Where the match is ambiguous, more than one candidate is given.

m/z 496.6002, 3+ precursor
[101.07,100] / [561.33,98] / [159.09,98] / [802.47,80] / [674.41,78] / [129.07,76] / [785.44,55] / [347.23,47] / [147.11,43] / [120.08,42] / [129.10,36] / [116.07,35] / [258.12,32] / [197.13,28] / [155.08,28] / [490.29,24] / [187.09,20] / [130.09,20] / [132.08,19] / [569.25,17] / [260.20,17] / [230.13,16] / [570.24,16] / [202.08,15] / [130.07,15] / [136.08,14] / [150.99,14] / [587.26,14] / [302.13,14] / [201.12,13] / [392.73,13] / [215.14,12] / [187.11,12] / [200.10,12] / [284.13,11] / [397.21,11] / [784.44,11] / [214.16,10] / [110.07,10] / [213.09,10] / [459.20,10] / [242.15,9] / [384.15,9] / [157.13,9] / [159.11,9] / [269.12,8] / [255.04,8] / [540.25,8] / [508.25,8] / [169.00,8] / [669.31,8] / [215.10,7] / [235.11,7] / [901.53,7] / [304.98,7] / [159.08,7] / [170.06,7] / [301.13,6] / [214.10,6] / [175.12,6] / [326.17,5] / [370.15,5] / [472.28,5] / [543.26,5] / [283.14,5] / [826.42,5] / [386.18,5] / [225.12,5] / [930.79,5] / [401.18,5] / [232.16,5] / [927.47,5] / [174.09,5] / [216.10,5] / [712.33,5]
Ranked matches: {"GAAWNSVQIAE[+14.0157]SLK": "90%"}
Modifications: methylation on E11 | Elemental formula: C66H106N18O21 | Calculated monoisotopic mass: 1486.7780 Da | Cleavages seen: 11 of 13 | Organism: Bacillus subtilis | Precursor neutral mass: 1486.779 Da | Order not fixed by the main ion series: G1-A2, N5-S6
Matched peaks: 101.07 [a2]; 129.07 [b2]; 129.10 [y1-H2O]; 130.09 [y1-NH3]; 147.11 [y1]; 159.09 [imm(W)]; 159.11 [int SV-CO]; 174.09 [int NS-CO]; 187.11 [int SV]; 200.10 [b3]; 201.12 [int SL]; 202.08 [int NS]; 214.16 [int QI-CO]; 215.10 [int AE[+14.0157]]; 230.13 [int AW-CO]; 242.15 [int QI]; 258.12 [int AW]; 260.20 [y2]; 301.13 [int WN]; 302.13 [int AE[+14.0157]S]; 347.23 [y3]; 386.18 [b4]; 392.73 [y7-H2O^2+]; 459.20 [int AWNS]; 472.28 [y4-H2O]; 490.29 [y4]; 561.33 [y5]; 569.25 [b6-H2O]; 570.24 [b6-NH3]; 587.26 [b6]; 669.31 [b7-NH3]; 674.41 [y6]; 785.44 [y7-NH3]; 802.47 [y7]; 901.53 [y8]; 927.47 [b9]

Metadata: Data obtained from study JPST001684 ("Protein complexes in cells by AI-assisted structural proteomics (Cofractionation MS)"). The origin of the sample is Bacillus subtilis subsp. subtilis str. 168. Experimental condition: strain: 168. Digestion enzyme: trypsin. The measurements were made on Q Exactive.